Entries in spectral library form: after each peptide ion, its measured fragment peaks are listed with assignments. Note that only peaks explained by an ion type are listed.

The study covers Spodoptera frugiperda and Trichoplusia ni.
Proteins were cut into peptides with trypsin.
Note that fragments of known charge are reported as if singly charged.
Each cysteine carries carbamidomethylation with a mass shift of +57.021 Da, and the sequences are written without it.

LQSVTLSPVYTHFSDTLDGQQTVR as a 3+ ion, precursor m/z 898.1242
110.071 39 imm. H
120.081 21 imm. F
136.075 26 imm. Y
159.113 10 internal SV-CO
169.133 18 internal PV-CO
175.119 44 y1
185.092 10 internal SP
187.107 13 internal SV
197.128 24 internal PV
201.123 14 internal VT
214.155 11 a2
215.139 15 internal TL
216.098 11 internal QS
221.103 10 internal TH-H2O
225.123 43 b2-NH3
239.114 10 internal TH
242.150 100 b2
257.122 13 internal QQ
265.120 10 internal YT
270.144 18 internal SVT-H2O
284.160 19 internal SPV
285.135 9 internal HF
288.155 20 internal SVT
302.171 10 internal TLS
311.173 76 b3-H2O
329.182 32 b3
360.191 10 internal PVY
598.300 11 internal PVYTH
688.372 96 y6
803.398 27 y7
916.486 9 y8
1017.531 38 y9
1132.555 11 y10
1217.593 12 y22-NH3++
1219.589 71 y11
1366.657 68 y12
1503.714 69 y13
1604.765 34 y14
1767.837 18 y15
1945.941 14 y17-H2O
1963.947 89 y17
2050.978 50 y18
2164.064 14 y19
2265.110 37 y20
2451.218 21 y22
Confidence in the match: confident, 99%

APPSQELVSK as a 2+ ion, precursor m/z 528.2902
129.102 33 y1-H2O
130.087 13 y1-NH3
141.102 100 a2
147.113 20 y1
157.097 4 internal PS-CO
169.097 41 b2
185.092 5 internal PS
216.099 3 internal SQ
216.134 5 y2-H2O
234.145 20 y2
258.111 4 internal QE
295.140 7 internal PSQ-H2O
313.151 10 internal PSQ
333.213 6 y3
345.140 4 internal SQE
371.192 6 internal QEL
442.193 22 internal PSQE
446.297 8 y4
458.225 5 internal SQEL
539.245 7 internal PPSQE
555.277 28 internal PSQEL
575.339 5 y5
652.330 9 internal PPSQEL
654.346 14 internal PSQELV
703.402 4 y6
790.431 12 y7
869.476 5 y8-H2O
887.483 84 y8
984.537 43 y9
Confidence in the match: confident, 99%

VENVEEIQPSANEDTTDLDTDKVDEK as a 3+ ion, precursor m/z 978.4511
129.102 15 y1-H2O
130.086 6 y1-NH3
147.113 10 y1
185.092 6 internal PS
186.124 33 internal NV-CO
201.123 33 a2
214.119 21 internal NV
226.082 8 internal EN-H2O
229.118 61 b2
241.082 6 internal EE-H2O
242.150 14 internal IQ
244.093 21 internal EN
258.145 23 y2-H2O
259.093 26 internal EE
276.155 32 y2
325.151 12 b3-H2O
326.135 6 b3-NH3
343.162 87 b3
354.166 8 internal EEI-H2O
358.161 13 internal VEE
370.172 8 internal PSAN
372.176 10 internal EEI
391.183 22 y3
414.235 20 a4
442.231 15 b4
472.201 21 internal ENVE
490.251 15 y4
499.217 8 internal PSANE
571.274 8 b5
614.242 14 internal PSANED
618.345 20 y5
700.315 11 b6
733.374 6 y6
834.422 22 y7
949.446 17 y8
1062.533 22 y9
1177.560 12 y10
1278.609 12 y11
1379.655 20 y12
1494.680 16 y13
1623.718 6 y14
1737.771 13 y15
1808.801 11 y16
1895.847 8 y17
1974.871 26 y18-H2O
1992.887 100 y18
2102.929 41 y19-H2O
Confidence in the match: confident, 99%